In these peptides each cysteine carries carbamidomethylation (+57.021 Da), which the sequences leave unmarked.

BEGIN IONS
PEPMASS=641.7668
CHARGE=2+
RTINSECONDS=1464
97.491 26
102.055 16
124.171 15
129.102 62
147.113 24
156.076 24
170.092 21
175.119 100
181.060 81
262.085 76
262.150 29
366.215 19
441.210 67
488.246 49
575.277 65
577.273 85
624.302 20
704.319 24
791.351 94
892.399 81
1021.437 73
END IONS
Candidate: NM[Oxidation]ETSESPESR, near certain
Calculated monoisotopic mass: 1281.5143 Da; Precursor mass error: +3.7 ppm; Share of listed intensity explained: 58%; Bonds covered: 8 of 10; Neutral mass: 1281.519 Da; Order not fixed by the main ion series: N1-M2, P8-E9
Fragment matches: 102.055 imm. E | 175.119 y1 | 262.085 b2 | 262.150 y2 | 488.246 y4 | 575.277 y5 | 704.319 y6 | 791.351 y7 | 892.399 y8 | 1021.437 y9

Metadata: The study's record names Macaca mulatta and Rattus norvegicus. Protease used: trypsin. Analysis was carried out on Q Exactive.